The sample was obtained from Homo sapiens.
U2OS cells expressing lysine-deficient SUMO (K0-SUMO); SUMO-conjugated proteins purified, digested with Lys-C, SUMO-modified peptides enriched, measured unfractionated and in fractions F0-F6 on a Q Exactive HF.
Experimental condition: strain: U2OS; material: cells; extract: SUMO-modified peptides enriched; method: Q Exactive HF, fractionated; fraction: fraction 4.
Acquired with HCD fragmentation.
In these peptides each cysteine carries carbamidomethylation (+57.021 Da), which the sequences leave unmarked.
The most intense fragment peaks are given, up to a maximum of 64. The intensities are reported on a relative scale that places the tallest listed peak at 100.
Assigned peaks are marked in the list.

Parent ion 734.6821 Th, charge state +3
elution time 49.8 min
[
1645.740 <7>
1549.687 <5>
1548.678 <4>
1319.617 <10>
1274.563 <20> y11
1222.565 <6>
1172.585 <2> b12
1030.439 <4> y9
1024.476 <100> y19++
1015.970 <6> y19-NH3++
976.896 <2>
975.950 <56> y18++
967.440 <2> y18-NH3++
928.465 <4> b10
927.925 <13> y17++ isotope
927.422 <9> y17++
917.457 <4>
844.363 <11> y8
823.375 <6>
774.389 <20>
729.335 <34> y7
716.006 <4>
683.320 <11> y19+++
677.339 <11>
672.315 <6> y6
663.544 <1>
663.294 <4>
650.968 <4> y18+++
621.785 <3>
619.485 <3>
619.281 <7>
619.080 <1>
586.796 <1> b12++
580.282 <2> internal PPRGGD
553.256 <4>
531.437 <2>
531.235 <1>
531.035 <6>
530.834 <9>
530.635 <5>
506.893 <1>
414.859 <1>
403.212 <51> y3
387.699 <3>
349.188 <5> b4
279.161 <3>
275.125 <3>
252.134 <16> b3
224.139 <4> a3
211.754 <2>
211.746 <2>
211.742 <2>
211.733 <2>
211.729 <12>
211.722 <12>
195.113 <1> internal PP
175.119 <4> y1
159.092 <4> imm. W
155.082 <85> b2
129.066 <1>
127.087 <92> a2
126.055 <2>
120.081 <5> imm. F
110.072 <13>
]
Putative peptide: GPPPPPRGGDPFWDGPGDPMR
Confidence: confident
PTMs: none
Molecular formula: C99H140N28O28S
Precursor mass error: +6.0 ppm
From protein: Serine/threonine-protein phosphatase 1 regulatory subunit 10 (PPP1R10, Q96QC0)
Protein positions: 668-688
Protein's organism: Homo sapiens
Residues whose order the peaks leave open: G1-P2, P5-D10, P11-F12, P16-D18, P19-M20